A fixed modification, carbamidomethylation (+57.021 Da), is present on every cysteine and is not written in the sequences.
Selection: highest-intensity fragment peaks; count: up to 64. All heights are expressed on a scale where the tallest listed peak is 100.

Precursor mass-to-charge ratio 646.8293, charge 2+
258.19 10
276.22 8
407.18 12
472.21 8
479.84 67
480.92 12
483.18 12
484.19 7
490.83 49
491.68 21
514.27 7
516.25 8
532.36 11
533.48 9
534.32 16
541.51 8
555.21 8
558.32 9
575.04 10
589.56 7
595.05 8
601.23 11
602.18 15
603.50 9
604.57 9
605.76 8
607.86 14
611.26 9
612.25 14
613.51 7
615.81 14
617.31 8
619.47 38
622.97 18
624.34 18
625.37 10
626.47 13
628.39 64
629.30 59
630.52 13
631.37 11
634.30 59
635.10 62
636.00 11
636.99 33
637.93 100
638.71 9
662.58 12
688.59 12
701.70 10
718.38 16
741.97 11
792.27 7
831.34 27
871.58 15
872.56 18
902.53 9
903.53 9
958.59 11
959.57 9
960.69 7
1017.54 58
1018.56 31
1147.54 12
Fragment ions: 276.22: y2, 472.21: b4, 619.47: b5, 718.38: b6, 831.34: b7, 902.53: b8, 1017.54: b9, 258.19: y2-H2O, 558.32: y5-NH3, 601.23: b5-H2O, 602.18: b5-NH3, 637.93: precursor-H2O++, 1018.56: b9 M+1
Proposed sequence: RGEEFVLADEK (almost certain, 98%)
Chemical formula: C56H89N15O20 | Mass error: +2.5 ppm | Matched intensity: 28% | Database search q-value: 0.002 | Organism: Ceratopteris richardii | Observed mass: 1291.644 Da

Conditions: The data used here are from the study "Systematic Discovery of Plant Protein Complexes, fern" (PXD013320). The sample was taken from Ceratopteris richardii. Sample details: run type: fraction series; material: frond extract; extract: native extract, size exclusion chromatography. The digest was prepared with trypsin. The mass spectrometer used for acquisition was Orbitrap Fusion. Fragment m/z values are accurate only to about 0.5.